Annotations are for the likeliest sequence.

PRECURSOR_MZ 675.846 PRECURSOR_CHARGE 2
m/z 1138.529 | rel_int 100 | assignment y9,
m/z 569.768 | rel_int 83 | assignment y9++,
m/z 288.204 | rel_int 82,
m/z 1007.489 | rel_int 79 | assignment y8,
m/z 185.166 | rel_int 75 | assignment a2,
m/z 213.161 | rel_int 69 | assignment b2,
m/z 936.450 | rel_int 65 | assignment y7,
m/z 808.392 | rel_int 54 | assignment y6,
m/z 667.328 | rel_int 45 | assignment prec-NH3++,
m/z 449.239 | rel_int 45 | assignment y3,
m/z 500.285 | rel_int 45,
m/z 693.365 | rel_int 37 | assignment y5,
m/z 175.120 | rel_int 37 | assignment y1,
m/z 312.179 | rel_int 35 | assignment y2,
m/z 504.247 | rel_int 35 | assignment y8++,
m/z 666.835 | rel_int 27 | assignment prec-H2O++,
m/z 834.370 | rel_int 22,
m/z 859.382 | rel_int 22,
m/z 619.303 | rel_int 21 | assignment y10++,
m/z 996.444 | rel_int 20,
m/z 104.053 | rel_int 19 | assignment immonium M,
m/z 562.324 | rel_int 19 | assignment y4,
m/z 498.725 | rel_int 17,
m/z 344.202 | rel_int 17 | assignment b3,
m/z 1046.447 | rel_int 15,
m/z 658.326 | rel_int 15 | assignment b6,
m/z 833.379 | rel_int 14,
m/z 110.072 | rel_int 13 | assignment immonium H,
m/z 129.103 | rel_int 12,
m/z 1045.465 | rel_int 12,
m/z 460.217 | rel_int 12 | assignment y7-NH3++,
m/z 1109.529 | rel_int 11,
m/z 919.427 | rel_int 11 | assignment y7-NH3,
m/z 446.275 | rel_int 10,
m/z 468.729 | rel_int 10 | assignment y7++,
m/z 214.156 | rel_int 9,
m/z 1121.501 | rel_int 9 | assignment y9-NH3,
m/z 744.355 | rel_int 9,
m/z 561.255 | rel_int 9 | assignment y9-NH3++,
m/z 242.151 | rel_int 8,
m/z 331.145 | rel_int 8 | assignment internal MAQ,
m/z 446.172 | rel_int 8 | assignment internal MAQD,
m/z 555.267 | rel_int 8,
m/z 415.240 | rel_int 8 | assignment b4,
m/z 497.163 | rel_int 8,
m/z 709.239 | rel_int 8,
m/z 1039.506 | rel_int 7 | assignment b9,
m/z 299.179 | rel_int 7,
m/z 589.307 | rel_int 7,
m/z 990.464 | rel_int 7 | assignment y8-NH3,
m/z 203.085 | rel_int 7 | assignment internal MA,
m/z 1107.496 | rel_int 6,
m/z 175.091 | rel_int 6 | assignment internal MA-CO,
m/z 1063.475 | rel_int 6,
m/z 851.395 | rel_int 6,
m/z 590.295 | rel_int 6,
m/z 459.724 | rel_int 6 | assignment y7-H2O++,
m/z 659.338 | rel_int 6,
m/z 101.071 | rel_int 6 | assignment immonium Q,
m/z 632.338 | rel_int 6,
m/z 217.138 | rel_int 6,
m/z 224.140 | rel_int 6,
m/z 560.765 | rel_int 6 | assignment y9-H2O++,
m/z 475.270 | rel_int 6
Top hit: LVMAQDMIHHR
Chance of being right: 99%
Competing matches: none close
Mods: none
Chemical formula: C57H95N19O15S2
Calculated mass: 1349.6696 Da
Bonds covered: 10 of 10
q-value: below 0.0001
Species: Nitratidesulfovibrio vulgaris
Measured neutral mass: 1349.677 Da
Order not shown by the fragments: none

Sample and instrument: Organisms in this study: Nitratidesulfovibrio vulgaris str. Hildenborough and Methanococcus maripaludis S2. The sample: material: whole cells; medium: CCMA medium, anaerobic, 37 °C; time: stationary phase. Digest: trypsin. Instrument: Orbitrap Exploris 480; fragmentation: HCD.